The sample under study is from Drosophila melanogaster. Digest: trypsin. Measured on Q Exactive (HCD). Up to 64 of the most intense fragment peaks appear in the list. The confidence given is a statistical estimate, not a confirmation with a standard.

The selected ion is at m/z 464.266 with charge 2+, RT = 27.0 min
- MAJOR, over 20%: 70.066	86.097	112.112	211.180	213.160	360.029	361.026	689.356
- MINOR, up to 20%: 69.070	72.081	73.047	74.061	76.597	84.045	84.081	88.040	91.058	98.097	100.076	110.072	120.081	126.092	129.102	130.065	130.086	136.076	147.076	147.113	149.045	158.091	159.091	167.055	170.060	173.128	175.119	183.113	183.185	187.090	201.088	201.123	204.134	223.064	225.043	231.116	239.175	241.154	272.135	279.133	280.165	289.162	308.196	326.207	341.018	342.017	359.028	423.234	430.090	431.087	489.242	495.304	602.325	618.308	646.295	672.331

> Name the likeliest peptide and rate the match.
(+26)-VISLAENR
Confidence: 0.85

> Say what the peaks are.
a2 at 211.180; y6 at 689.356; imm(L/I) at 86.097; a1 at 98.097; y1 at 175.119; b2 at 239.175; imm(V) at 72.081; y2 at 289.162; y4 at 489.242; y5 at 602.325; internal-IS at 201.123; y2-NH3 at 272.135; imm(E-H2O) at 84.045; b3 at 326.207; internal-IS-CO at 173.128; y1-NH3 at 158.091; b1 at 126.092; internal-AE at 201.088; internal-IS-H2O at 183.113; y6-NH3 at 672.331; b3-H2O at 308.196